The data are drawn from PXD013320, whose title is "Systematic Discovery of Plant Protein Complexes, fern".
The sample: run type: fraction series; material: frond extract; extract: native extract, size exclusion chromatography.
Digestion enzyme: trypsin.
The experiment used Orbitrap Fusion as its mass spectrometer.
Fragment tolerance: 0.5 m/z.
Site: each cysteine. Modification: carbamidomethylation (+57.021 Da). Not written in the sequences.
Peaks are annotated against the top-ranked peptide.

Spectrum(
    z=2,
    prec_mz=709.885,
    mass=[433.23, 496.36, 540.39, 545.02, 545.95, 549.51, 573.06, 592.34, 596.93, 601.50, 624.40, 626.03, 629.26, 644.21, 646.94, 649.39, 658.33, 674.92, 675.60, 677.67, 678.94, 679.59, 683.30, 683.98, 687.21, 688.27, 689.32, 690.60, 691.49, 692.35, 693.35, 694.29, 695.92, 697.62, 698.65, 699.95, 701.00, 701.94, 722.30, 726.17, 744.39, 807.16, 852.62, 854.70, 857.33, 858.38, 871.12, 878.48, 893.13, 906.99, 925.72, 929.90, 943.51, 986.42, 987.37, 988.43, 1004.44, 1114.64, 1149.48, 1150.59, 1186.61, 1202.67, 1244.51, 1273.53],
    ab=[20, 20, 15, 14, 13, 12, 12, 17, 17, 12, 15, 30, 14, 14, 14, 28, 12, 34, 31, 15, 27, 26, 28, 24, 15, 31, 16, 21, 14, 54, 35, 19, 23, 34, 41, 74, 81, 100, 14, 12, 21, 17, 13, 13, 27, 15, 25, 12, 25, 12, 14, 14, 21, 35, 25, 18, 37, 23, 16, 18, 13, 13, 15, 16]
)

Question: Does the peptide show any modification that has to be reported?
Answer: No reportable modification.

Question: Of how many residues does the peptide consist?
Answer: Number of residues: 12.

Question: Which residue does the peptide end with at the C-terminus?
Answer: Lysine, written K.

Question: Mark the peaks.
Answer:
433.23 → y4
674.92 → y6
1149.48 → y10
496.36 → b4
744.39 → b6
857.33 → b7
986.42 → b8
1114.64 → b9
701.00 → precursor-H2O^2+
858.38 → b7 isotope
987.37 → b8 isotope

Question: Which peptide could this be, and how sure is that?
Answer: RLPEFTLEQSAK
Posterior probability: 99%
Not ruled out: n/a

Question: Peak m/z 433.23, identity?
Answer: It is y4 at m/z 433.23: the last 4 residues (QSAK), charge 1+.